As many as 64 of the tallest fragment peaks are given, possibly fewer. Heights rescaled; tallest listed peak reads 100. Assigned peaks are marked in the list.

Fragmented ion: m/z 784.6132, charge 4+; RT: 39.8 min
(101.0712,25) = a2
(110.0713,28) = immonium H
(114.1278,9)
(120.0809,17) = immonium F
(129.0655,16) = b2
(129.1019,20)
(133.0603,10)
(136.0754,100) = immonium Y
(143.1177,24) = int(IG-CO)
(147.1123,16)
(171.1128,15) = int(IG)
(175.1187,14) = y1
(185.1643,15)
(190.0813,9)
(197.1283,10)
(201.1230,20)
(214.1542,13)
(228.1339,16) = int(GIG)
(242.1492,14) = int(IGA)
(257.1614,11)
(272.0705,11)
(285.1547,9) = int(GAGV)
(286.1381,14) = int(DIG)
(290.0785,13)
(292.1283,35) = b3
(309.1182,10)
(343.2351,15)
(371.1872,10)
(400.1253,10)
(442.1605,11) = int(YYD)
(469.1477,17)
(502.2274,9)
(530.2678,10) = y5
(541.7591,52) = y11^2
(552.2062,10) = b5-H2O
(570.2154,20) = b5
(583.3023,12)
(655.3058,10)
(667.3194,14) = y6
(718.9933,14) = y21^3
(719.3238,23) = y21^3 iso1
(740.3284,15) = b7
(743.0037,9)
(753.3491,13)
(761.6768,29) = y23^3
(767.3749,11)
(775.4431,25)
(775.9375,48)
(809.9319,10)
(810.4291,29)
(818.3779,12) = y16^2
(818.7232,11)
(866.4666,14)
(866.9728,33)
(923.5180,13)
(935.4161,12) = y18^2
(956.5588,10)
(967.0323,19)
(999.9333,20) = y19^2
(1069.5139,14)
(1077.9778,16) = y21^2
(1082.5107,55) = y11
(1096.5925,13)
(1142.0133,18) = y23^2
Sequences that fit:
1. AGYYDIGIGAGVESM[Oxidation]STDHIPGGGFHGSNPR, good, 90%
Modified residues: oxidation on M15
Calculated mass: 3134.4152 Da
Matched intensity: 56%
Bond coverage: 13 of 30
Precursor neutral mass: 3134.424 Da
Order not shown by the fragments: A1-G2, Y4-D5, I6-G7, G9-A10, G11-V12, S14-M15, S16-I20, P21-F25, G27-P30

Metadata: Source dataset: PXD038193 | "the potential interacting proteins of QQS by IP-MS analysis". The sample comes from Arabidopsis thaliana. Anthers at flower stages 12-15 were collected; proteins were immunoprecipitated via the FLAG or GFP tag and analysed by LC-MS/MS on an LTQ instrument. The sample: material: anthers; time: flower stage 12-15; genotype: wild type; extract: anti-FLAG immunoprecipitation. Protease for the digest: trypsin. Instrument used: LTQ. Fragmentation used: HCD.